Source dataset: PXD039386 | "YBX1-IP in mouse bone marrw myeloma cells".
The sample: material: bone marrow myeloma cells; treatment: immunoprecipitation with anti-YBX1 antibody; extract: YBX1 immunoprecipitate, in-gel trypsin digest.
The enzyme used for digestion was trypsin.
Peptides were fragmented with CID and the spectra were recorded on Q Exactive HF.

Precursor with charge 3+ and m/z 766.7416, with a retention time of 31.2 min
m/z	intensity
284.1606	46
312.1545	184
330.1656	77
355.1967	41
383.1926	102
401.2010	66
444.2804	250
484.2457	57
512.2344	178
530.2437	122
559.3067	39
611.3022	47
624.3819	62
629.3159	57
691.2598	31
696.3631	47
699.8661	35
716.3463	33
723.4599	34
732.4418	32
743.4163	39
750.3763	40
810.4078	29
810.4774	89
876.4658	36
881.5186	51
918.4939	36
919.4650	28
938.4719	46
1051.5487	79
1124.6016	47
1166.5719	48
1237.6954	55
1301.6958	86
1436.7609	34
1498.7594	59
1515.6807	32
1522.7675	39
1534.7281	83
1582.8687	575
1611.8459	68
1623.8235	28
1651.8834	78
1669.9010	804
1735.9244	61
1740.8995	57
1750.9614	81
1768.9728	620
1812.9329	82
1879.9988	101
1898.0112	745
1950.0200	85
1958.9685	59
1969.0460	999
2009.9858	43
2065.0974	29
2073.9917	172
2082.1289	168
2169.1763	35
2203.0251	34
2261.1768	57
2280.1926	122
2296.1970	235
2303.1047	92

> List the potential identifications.
* ESLAEVSPALHLLQNHDPISK, 99%

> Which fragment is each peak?
ion	m/z
y4+	444.2804
y5+	559.3067
y6+	696.3631
y7+	810.4078
y8+	938.4719
y9+	1051.5487
y11+	1301.6958
y13++	743.4163
y14+	1582.8687
y15+	1669.9010
y16+	1768.9728
y17+	1898.0112
y18+	1969.0460
y19+	2082.1289
y20+	2169.1763
b3+	330.1656
b4+	401.2010
b5+	530.2437
b6+	629.3159
b7+	716.3463
b19+	2065.0974
y15-H2O+	1651.8834
y16-H2O+	1750.9614
y16-NH3++	876.4658
y17-H2O+	1879.9988
b3-H2O+	312.1545
b4-H2O+	383.1926
b5-H2O+	512.2344
b6-H2O+	611.3022
b17-NH3++	919.4650
int. VSP	284.1606
int. VSPA	355.1967

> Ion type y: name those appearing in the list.
y4, y5, y6, y7, y8, y9, y11, y13, y14, y15, y16, y17, y18, y19 and y20.

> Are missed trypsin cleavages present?
Zero missed sites.